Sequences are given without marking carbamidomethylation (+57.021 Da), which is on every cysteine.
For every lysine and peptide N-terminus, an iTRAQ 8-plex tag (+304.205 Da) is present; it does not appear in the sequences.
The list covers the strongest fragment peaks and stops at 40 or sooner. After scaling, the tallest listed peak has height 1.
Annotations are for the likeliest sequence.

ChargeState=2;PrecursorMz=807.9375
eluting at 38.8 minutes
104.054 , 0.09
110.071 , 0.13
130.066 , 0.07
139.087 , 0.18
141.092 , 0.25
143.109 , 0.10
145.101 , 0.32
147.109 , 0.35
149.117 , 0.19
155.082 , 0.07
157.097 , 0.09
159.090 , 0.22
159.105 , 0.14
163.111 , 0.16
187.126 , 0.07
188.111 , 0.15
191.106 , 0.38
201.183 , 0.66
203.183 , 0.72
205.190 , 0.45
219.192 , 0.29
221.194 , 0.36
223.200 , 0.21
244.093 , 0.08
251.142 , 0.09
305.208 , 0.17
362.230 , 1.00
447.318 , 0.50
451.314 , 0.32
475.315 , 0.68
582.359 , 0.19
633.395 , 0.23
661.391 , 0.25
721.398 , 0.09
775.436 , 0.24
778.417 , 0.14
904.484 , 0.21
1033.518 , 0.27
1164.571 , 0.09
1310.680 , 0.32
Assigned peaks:
  104.05 imm M
  159.09 imm W
  244.09 int. NE
  305.21 cleaved tag
  362.23 b1
  447.32 a2
  451.31 y1
  475.32 b2
  582.36 y2
  633.40 a3
  661.39 b3
  775.44 b4
  904.48 b5
  1033.52 b6
  1164.57 b7
Top hit: GLWNEEMK - 99%
Matched intensity: 43%
Backbone bonds with an ion: 7 of 7
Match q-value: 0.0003

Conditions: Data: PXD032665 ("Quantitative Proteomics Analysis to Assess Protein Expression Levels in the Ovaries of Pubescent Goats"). Sample species: Capra hircus. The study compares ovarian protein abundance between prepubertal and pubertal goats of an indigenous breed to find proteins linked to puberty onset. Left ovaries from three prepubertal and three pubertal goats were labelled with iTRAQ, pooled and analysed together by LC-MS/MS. Experimental condition: strain: Anhui white goat; material: ovary; itraq mix: prepubertal and pubertal ovaries. The digestion used trypsin. Instrument = Q Exactive HF.